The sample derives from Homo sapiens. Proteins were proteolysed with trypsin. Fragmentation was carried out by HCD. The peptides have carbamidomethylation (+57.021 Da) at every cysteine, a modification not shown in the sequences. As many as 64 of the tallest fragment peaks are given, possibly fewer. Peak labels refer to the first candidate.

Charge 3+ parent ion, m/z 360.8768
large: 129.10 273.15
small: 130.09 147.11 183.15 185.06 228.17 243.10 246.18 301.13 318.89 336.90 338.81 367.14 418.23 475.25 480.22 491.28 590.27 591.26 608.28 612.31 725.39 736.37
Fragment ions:
y1	147.11
y2	246.18
y4	475.25
y5	612.31
y6	725.39
y8 2+	491.28
b2	228.17
b7 2+	418.23
y1-H2O	129.10
y1-NH3	130.09
Suggested sequence: VKQIHNDVK - confident, 99%
Elemental formula: C47H81N15O14 | Matched intensity: 30% | Protein: Conserved oligomeric Golgi complex subunit 6 (COG6, Q9Y2V7) | Position in protein: 189-197 | Protein's organism: Homo sapiens | Neutral mass: 1079.609 Da | Order not fixed by the main ion series: N6-D7